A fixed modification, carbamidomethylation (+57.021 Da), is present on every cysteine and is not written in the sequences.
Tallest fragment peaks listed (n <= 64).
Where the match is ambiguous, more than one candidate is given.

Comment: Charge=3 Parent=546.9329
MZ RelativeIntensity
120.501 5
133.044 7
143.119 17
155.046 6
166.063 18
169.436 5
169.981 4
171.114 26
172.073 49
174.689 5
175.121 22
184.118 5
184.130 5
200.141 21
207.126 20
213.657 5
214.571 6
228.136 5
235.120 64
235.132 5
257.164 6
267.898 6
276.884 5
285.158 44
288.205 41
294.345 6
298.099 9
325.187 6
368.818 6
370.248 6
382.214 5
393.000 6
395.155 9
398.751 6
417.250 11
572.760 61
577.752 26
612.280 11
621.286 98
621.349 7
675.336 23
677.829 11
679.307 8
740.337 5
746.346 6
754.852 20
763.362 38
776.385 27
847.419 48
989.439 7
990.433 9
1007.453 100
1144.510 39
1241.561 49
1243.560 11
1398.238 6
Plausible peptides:
1. LGNLPHCATEEELR | 99%
Mods: only the fixed ones
Monoisotopic mass: 1637.7832 Da
Precursor mass error: -3.8 ppm
Share of listed intensity explained: 84%
Bond coverage: 12 of 13
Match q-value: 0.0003
Protein match: Ras GTPase-activating protein-binding protein 2 (LOC113493164, A0A7E5VES6)
Measured neutral mass: 1637.777 Da
Peaks accounted for:
mz,ion
133.04,imm C(cam)
143.12,a2
171.11,b2
172.07,int(GN)
175.12,y1
200.14,int(NL-CO)
207.13,int(PH-CO)
228.14,int(NL)
235.12,int(PH)
257.16,a3
285.16,b3
288.21,y2
298.10,int(HC)
325.19,int(NLP)
382.21,int(GNLP)
395.16,int(PHC)
417.25,y3
572.76,y9^2
612.28,y10-H2O^2
621.29,y10^2
675.34,y5
677.83,y11^2
754.85,y13-NH3^2
763.36,y13^2
776.39,y6
847.42,y7
989.44,y8-H2O
990.43,y8-NH3
1007.45,y8
1144.51,y9
1241.56,y10

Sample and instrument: Sample organism: Trichoplusia ni. Cleavage enzyme: trypsin. Instrument = Orbitrap Exploris 480; fragmentation = HCD.